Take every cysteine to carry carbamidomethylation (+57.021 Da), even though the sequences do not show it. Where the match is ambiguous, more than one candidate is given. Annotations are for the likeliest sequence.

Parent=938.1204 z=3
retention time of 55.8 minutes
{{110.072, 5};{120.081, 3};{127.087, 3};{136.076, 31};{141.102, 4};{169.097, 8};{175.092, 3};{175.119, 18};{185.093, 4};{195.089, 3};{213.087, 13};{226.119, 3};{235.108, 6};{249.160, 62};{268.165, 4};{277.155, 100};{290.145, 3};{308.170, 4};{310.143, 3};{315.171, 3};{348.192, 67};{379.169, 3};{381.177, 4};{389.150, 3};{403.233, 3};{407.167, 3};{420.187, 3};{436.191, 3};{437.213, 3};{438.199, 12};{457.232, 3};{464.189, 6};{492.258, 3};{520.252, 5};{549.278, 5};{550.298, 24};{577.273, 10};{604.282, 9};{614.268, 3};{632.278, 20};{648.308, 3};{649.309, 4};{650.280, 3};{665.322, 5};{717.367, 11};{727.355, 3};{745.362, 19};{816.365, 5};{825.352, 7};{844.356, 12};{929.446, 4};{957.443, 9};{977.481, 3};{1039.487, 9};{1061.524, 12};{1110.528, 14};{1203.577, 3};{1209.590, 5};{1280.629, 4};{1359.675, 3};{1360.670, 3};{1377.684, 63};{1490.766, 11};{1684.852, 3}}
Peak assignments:
* 175.119 = y_1 +R
* 290.145 = y_2 +D
* 437.213 = y_3 +F
* 550.298 = y_4 +L
* 665.322 = y_5 +D
* 825.352 = y_6 +C
* 1039.487 = y_8 +TL
* 520.252 = y_8²⁺
* 1110.528 = y_9 +A
* 1209.590 = y_10 +V
* 1280.629 = y_11 +A
* 1377.684 = y_12 +P
* 1490.766 = y_13 +L
* 1684.852 = y_15 +GH
* 977.481 = y_18²⁺ +GPD
* 1061.524 = y_20²⁺ +PA
* 277.155 = b_2 +LY
* 348.192 = b_3 +A
* 420.187 = y_3-NH3
* 1359.675 = y_12-H2O
* 1360.670 = y_12-NH3
* 249.160 = a_2
* 141.102 = int(PA-CO)
* 169.097 = int(PA)
* 185.093 = int(PD-CO)
* 195.089 = int(GH)
* 213.087 = int(PD)
* 226.119 = int(PAG)
* 235.108 = int(YA)
* 268.165 = int(PAV)
* 308.170 = int(GHL)
* 381.177 = int(PDPA)
* 389.150 = int(LCD)
* 407.167 = int(PDGH)
* 438.199 = int(PDPAG)
* 110.072 = H immonium
* 120.081 = F immonium
* 136.076 = Y immonium
Peptide: LYAMPDPAGPDGHLPAVATLCDLFDR
Confidence in the match: 99%
Could also be: n/a
Modifications: only the fixed ones
Error: +1.2 ppm
Explained intensity: 78%
Cleavages seen: 17 of 25
Measured neutral mass: 2811.339 Da
Stretches of unproven order: L1-Y2, M4-D6, P7-A8, G9-D11, G12-H13, T19-L20

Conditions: Sample conditions: run type: standard. Fragmentation used: HCD. Sample: chemically synthesised peptides.